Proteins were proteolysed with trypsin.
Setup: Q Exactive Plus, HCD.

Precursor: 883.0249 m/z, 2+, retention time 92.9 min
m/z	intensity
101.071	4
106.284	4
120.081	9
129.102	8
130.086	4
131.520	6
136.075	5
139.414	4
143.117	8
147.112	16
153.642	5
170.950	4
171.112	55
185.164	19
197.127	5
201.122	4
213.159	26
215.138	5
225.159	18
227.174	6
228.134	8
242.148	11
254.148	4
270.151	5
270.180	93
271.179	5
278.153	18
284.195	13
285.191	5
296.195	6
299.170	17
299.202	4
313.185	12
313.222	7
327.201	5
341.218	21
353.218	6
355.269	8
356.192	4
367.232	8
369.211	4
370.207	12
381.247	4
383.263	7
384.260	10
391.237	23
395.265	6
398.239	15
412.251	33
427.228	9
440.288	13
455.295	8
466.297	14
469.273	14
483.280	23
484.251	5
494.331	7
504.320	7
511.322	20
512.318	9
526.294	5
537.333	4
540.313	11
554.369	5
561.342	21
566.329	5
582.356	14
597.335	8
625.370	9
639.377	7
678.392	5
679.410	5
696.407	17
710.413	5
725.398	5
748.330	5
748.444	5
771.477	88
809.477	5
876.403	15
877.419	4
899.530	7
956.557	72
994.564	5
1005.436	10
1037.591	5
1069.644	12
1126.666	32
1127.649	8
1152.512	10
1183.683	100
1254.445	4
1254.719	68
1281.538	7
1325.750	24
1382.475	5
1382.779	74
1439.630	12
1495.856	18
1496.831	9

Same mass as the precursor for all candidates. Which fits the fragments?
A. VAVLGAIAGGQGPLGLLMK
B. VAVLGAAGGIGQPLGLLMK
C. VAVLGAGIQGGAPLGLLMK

Option B.

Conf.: 0.99
Matched peaks:
- imm Q, 101.071
- y1-H2O, 129.102
- y1-NH3, 130.086
- a2, 143.117
- y1, 147.112
- b2, 171.112
- int. VL-CO, 185.164
- int. VL, 213.159
- int. LL, 227.174
- int. GGI, 228.134
- int. LGA, 242.148
- b3, 270.180
- y2, 278.153
- int. AVL, 284.195
- int. IGQ, 299.170
- int. LGAA, 313.185
- int. AVLG, 341.218
- a4, 355.269
- int. GIGQ, 356.192
- int. PLGL, 381.247
- b4, 383.263
- y3, 391.237
- b5, 440.288
- int. PLGLL, 494.331
- y4, 504.320
- b6, 511.322
- a7, 554.369
- y5, 561.342
- b7, 582.356
- int. PLGLLM, 625.370
- b8, 639.377
- b9-H2O, 678.392
- b9, 696.407
- y7, 771.477
- y8, 899.530
- y9, 956.557
- b12, 994.564
- y10, 1069.644
- y11, 1126.666
- y12, 1183.683
- y13, 1254.719
- y14, 1325.750
- y15, 1382.779
- y16, 1495.856